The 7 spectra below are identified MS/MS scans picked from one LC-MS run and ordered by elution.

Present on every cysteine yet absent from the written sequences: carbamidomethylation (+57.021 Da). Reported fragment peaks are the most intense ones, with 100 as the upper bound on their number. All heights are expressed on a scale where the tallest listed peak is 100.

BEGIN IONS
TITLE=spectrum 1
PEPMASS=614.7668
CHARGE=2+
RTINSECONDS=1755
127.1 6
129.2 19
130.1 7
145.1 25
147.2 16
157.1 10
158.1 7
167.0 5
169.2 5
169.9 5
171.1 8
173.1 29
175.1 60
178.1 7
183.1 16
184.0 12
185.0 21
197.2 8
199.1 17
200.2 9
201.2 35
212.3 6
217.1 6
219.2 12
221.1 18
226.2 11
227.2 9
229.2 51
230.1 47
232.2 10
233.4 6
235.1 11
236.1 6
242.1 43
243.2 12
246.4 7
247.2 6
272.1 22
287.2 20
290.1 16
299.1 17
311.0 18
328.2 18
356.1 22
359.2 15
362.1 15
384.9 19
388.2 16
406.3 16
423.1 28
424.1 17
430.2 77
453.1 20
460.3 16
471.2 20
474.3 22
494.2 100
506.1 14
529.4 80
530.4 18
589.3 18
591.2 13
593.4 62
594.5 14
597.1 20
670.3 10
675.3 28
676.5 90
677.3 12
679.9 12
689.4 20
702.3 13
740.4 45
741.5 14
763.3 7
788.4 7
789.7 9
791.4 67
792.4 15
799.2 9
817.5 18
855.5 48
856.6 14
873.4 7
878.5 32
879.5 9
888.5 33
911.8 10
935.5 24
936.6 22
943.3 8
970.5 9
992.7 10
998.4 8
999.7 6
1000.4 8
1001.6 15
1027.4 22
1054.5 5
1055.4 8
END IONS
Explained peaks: 175.1 = y1 +R, 423.1 = y3 +TM[+15.9949], 494.2 = y4 +A, 593.4 = y5 +V, 740.4 = y6 +F, 855.5 = y7 +D, 287.2 = b4, 1054.5 = b11, 157.1 = y1-H2O, 356.1 = b5-H2O, 471.2 = b6-H2O, 788.4 = b9-H2O, 594.5 = y5 isotope, 741.5 = y6 isotope, 856.6 = y7 isotope
Best match: GGDGSDFVATM[+15.9949]R
How sure: firm
Modified residues: oxidation on M11
Cleavages seen: 7 of 11
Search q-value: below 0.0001
Protein match: dTDP-4-dehydrorhamnose reductase (rmlD, A0QTF8)
Protein's organism: Mycolicibacterium smegmatis
Order taken from the database: G1-G4, T10-M11

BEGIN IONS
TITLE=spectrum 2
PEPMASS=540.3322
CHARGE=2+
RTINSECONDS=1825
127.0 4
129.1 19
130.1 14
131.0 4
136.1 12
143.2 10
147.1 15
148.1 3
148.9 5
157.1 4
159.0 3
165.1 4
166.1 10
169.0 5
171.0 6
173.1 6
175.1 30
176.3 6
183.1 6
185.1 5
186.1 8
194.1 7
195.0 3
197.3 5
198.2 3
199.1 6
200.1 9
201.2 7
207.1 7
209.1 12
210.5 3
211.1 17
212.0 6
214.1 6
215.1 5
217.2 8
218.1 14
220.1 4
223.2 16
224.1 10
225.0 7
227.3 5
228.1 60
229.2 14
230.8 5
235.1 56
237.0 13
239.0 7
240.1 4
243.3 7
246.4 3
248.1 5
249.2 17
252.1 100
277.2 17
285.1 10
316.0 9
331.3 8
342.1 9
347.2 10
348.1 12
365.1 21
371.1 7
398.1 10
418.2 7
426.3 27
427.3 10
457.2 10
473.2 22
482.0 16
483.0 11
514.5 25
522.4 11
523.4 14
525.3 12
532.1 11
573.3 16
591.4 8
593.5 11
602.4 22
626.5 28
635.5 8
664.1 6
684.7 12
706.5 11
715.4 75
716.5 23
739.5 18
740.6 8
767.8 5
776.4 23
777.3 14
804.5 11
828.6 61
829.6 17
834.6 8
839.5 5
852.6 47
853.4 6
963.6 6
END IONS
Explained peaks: 147.1 = y1 +K, 218.1 = y2 +A, 525.3 = y5 +VHA, 626.5 = y6 +T, 739.5 = y7 +L, 852.6 = y8 +I, 228.1 = b2 +VQ, 129.1 = y1-H2O, 963.6 = y9-NH3, 211.1 = b2-NH3, 200.1 = a2 or y2-H2O, 426.3 = y4 or a4, 740.6 = y7 isotope, 853.4 = y8 isotope
Best match: VQILTVHAAK
How sure: firm
Modified residues: none
Cleavages seen: 6 of 9
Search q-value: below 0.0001
Order taken from the database: V1-Q2, V6-A8

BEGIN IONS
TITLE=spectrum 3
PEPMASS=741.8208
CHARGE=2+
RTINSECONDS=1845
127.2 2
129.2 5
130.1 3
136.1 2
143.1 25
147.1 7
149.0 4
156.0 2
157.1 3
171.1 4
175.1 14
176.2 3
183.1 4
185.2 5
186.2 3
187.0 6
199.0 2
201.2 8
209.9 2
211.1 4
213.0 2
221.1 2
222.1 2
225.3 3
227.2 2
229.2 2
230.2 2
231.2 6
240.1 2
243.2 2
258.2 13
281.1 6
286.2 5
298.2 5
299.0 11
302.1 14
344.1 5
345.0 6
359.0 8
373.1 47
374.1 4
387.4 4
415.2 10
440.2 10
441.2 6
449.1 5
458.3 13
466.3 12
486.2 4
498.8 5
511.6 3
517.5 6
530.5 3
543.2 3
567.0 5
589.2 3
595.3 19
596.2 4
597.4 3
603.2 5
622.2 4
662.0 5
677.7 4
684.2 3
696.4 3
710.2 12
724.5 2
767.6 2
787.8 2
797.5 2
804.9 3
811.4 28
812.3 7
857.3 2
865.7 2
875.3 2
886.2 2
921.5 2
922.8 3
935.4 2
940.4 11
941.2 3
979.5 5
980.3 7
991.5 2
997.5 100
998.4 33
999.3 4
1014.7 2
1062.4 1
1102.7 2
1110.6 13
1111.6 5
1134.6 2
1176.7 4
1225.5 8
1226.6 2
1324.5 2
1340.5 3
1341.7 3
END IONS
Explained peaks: 175.1 = y1 +R, 466.3 = y3 +YQ, 595.3 = y4 +E, 710.2 = y5 +D, 811.4 = y6 +T, 940.4 = y7 +E, 997.5 = y8 +G, 1110.6 = y9 +I, 1225.5 = y10 +D, 1340.5 = y11 +D, 143.1 = b2 +AA, 258.2 = b3 +D, 373.1 = b4 +D, 486.2 = b5 +I, 543.2 = b6 +G, 157.1 = y1-H2O, 286.2 = y2-NH3, 449.1 = y3-NH3, 979.5 = y8-H2O, 980.3 = y8-NH3, 240.1 = b3-H2O, 230.2 = a3, 458.3 = a5, 136.1 = imm Y, 374.1 = b4 isotope, 596.2 = y4 isotope, 812.3 = y6 isotope, 998.4 = y8 isotope, 1111.6 = y9 isotope, 1226.6 = y10 isotope, 1341.7 = y11 isotope
Best match: AADDIGETDEYQR
How sure: firm
Modified residues: none
Cleavages seen: 10 of 12
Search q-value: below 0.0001
Order taken from the database: Y11-Q12

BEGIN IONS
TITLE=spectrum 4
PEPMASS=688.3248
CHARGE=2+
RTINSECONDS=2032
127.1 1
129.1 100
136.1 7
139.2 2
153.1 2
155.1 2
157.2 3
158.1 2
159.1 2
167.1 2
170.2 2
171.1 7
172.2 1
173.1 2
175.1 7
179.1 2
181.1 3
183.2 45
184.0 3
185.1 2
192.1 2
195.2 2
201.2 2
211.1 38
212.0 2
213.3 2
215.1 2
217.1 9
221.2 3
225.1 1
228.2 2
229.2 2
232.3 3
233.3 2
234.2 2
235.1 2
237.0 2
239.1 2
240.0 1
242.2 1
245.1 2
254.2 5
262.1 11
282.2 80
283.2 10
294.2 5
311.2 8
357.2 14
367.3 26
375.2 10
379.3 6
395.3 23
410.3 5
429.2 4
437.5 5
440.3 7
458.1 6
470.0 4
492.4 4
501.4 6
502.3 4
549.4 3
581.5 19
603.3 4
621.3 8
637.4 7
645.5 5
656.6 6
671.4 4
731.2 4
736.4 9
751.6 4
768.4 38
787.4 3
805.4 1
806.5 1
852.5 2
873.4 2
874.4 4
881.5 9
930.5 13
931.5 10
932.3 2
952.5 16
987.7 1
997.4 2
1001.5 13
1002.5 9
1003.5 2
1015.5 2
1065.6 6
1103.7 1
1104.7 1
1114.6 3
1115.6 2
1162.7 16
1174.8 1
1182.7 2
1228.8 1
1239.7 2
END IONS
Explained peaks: 175.1 = y1 +R, 232.3 = y2 +G, 379.3 = y3 +F, 637.4 = y5 +EE, 736.4 = y6 +V, 873.4 = y7 +H, 930.5 = y8 +G, 1001.5 = y9 +A, 501.4 = y9++, 1114.6 = y10 +L, 262.1 = b2 +M[+15.9949]N, 375.2 = b3 +L, 157.2 = y1-H2O, 215.1 = y2-NH3, 245.1 = b2-NH3, 357.2 = b3-H2O, 429.2 = b4-NH3, 931.5 = y8 isotope, 1002.5 = y9 isotope, 1115.6 = y10 isotope
Best match: M[+15.9949]NLAGHVEEFGR
How sure: good
Modified residues: oxidation on M1
Cleavages seen: 9 of 11
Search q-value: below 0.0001
Protein match: Phosphoribosylformylglycinamidine cyclo-ligase (purM, A0R4D8)
Protein's organism: Mycolicibacterium smegmatis
Order taken from the database: M1-N2

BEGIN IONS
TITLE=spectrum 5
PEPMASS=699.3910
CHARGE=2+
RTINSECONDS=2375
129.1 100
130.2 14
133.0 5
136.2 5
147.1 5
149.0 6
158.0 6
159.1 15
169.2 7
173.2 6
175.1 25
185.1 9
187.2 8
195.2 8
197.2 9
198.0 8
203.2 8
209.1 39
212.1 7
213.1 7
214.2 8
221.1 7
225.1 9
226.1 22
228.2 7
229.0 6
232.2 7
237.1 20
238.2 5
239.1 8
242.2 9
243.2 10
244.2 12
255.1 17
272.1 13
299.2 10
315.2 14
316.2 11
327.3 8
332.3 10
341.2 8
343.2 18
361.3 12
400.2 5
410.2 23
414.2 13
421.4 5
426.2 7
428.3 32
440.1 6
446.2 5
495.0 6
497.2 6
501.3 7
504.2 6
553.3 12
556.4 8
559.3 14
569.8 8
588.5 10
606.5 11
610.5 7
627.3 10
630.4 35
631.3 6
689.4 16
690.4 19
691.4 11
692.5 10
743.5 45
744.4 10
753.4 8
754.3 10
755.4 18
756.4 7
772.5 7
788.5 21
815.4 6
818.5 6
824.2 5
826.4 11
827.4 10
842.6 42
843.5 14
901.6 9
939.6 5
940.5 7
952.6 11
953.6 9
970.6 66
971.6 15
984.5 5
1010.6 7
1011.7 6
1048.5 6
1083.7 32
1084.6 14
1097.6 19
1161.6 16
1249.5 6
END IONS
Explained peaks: 175.1 = y1 +R, 272.1 = y2 +P, 343.2 = y3 +A, 559.3 = y5 +SE, 630.4 = y6 +A, 743.5 = y7 +L, 842.6 = y8 +V, 970.6 = y9 +Q, 1083.7 = y10 +L, 606.5 = y11++ +K, 187.2 = b2 +AD, 315.2 = b3 +K, 428.3 = b4 +L, 556.4 = b5 +Q, 952.6 = y9-H2O, 169.2 = b2-H2O, 410.2 = b4-H2O, 159.1 = a2, 690.4 = parent-H2O++, 631.3 = y6 isotope, 744.4 = y7 isotope, 843.5 = y8 isotope, 971.6 = y9 isotope, 1084.6 = y10 isotope
Best match: ADKLQVLASEAPR
How sure: firm
Modified residues: none
Cleavages seen: 10 of 12
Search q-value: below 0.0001
Protein match: Amino acid-binding ACT (MSMEI_2303, I7FJ13)
Protein's organism: Mycolicibacterium smegmatis
Order taken from the database: A1-D2, S9-E10

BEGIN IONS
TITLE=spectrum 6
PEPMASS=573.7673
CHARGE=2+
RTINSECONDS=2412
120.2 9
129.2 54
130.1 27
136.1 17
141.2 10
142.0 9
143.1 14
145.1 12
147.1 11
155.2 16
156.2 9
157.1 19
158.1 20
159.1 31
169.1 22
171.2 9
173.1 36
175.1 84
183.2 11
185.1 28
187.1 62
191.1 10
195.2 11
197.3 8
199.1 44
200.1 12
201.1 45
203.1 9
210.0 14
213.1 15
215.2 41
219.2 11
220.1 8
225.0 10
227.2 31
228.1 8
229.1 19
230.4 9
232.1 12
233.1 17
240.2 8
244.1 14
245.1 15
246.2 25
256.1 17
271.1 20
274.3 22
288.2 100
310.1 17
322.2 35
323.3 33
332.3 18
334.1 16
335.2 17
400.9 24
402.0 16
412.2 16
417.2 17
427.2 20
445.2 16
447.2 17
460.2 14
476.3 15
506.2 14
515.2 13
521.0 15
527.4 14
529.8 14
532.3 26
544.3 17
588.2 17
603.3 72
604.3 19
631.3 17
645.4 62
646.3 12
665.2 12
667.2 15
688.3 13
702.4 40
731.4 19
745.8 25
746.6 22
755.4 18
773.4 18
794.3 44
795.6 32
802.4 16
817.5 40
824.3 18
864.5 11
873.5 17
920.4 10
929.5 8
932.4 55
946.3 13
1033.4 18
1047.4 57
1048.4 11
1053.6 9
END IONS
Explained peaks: 175.1 = y1 +R, 288.2 = y2 +I, 532.3 = y4 +DE, 603.3 = y5 +A, 702.4 = y6 +V, 817.5 = y7 +D, 932.4 = y8 +D, 1047.4 = y9 +D, 215.2 = b2 +VD, 445.2 = b4 +DD, 544.3 = b5 +V, 157.1 = y1-H2O, 158.1 = y1-NH3, 427.2 = b4-H2O, 187.1 = a2, 417.2 = y3 or a4, 604.3 = y5 isotope, 1048.4 = y9 isotope
Best match: VDDDVADEIR
How sure: firm
Modified residues: none
Cleavages seen: 8 of 9
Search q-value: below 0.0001
Protein match: D-alanine--D-alanine ligase (ddl, A0QUZ7)
Protein's organism: Mycolicibacterium smegmatis
Order taken from the database: D7-E8

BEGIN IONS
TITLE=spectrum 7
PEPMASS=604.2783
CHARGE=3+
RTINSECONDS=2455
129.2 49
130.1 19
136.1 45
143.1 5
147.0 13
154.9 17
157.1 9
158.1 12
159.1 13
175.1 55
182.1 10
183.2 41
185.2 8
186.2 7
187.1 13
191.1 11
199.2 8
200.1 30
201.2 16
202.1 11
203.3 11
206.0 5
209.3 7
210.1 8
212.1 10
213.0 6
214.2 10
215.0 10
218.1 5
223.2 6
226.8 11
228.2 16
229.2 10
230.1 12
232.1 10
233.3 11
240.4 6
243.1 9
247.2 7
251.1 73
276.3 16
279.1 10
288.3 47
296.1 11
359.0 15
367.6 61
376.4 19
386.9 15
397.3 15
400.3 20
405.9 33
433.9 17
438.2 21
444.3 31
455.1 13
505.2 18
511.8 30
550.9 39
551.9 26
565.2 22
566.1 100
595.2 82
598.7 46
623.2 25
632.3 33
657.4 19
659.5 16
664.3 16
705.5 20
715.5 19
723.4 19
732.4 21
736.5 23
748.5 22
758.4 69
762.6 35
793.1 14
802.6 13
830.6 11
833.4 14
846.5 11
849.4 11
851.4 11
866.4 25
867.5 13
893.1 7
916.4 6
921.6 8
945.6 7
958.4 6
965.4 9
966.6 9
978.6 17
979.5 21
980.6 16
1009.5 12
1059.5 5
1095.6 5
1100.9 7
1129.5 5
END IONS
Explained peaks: 175.1 = y1 +R, 288.3 = y2 +L, 209.3 = y3++ +E, 659.5 = y5 +LE, 550.9 = y8++ +RRE, 367.6 = y8+++, 405.9 = y9+++ +D, 444.3 = y10+++ +D, 723.4 = y11++ +D, 566.1 = y13+++ +YS, 279.1 = b2 +DY, 762.6 = b12++, 157.1 = y1-H2O, 158.1 = y1-NH3, 251.1 = a2, 598.7 = parent-H2O+++, 136.1 = imm Y
Best match: DYSDDDRRELEELR
How sure: firm
Modified residues: none
Cleavages seen: 10 of 13
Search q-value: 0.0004
Protein match: GAF domain, putative (MSMEG_4553, A0R0Y6)
Protein's organism: Mycolicibacterium smegmatis
Order taken from the database: R7-E9, L10-E11

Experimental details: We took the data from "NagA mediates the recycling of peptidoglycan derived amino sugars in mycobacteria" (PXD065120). The sample is from Mycolicibacterium smegmatis. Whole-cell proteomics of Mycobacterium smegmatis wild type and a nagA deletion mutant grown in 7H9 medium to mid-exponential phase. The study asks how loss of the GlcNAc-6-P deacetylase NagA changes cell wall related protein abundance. Conditions of this sample: material: whole cells; medium: Middlebrook 7H9; time: mid-exponential phase (OD600 0.8); genotype: wild type. Digestion enzyme: trypsin. Recorded on Orbitrap Fusion. MS2 resolution: low (0.5 m/z tolerance).